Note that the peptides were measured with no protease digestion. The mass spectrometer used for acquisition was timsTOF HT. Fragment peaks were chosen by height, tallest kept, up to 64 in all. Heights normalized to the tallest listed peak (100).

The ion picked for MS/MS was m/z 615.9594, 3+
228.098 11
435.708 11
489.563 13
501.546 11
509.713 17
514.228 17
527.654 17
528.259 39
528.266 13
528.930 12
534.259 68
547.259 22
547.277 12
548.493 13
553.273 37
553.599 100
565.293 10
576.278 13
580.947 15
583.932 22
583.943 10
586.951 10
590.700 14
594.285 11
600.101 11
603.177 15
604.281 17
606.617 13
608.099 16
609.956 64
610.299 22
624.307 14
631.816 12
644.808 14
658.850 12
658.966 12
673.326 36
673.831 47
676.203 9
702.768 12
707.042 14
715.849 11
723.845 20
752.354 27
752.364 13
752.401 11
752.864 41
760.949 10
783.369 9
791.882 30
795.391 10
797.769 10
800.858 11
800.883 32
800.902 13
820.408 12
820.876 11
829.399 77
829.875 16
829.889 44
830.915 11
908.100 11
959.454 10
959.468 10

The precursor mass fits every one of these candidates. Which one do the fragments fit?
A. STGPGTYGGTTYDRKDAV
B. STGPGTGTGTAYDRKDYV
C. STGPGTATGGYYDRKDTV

Candidate B.

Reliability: secure
Ions assigned: y16++ 829.399 | y15+++ 534.259 | prec-H2O+++ 609.956 | y12++ M+1 673.831 | y12++ 673.326 | y15++ 800.883 | y15-H2O++ 791.882 | y14++ 752.354 | y13++ 723.845 | y11++ 644.808 | y10++ 594.285 | b3-H2O 228.098 | y16-NH3++ 820.876 | y6 795.391 | b16++ 783.369